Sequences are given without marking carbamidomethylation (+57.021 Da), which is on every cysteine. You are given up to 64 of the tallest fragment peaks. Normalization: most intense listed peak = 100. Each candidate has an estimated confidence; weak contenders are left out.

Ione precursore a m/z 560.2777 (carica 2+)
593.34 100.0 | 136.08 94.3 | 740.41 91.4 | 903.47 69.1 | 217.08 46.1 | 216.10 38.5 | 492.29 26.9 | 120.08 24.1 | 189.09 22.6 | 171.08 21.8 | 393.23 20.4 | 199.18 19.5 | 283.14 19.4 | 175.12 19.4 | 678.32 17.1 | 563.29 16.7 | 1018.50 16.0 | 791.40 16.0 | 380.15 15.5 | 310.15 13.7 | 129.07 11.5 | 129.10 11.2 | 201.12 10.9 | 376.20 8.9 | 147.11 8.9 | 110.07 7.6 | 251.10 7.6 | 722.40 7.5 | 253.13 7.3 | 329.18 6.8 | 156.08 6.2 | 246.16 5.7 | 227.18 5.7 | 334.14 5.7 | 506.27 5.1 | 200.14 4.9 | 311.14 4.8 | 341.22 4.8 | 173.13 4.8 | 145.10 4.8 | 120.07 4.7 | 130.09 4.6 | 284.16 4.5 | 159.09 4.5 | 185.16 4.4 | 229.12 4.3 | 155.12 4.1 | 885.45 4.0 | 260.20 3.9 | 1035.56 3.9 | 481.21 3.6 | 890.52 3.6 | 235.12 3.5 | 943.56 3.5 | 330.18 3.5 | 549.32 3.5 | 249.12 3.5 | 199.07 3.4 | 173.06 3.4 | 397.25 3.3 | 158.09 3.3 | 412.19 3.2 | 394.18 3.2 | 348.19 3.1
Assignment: TDYFTVFAR (very high, 99%)
Modified residues: none; Formula: C53H74N12O15; Calculated monoisotopic mass: 1118.5397 Da; Precursor mass error: +1.1 ppm; Backbone bonds with an ion: 8 of 8
Peak labels:
y5	593.34
imm. Y	136.08
y6	740.41
y7	903.47
b2	217.08
y4	492.29
imm. F	120.08
a2	189.09
y3	393.23
YF-CO internal	283.14
y1	175.12
y8	1018.50
b3	380.15
TV internal	201.12
y3-NH3	376.20
y6-H2O	722.40
y2	246.16
YF internal	311.14
TV-CO internal	173.13
y7-H2O	885.45
FTV-H2O internal	330.18
FT internal	249.12
b2-H2O	199.07
y1-NH3	158.09
YFT internal	412.19
YFT-H2O internal	394.18
FTV internal	348.19

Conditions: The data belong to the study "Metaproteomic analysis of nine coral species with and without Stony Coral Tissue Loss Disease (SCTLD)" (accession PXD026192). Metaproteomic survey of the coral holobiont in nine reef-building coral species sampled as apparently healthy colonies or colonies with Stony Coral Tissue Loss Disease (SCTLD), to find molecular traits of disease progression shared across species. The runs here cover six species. Conditions of this sample: organism: Meandrina meandrites; material: coral nubbin (tissue with skeleton). Enzyme used for proteolysis: trypsin. The mass spectrometer was Orbitrap Fusion Lumos.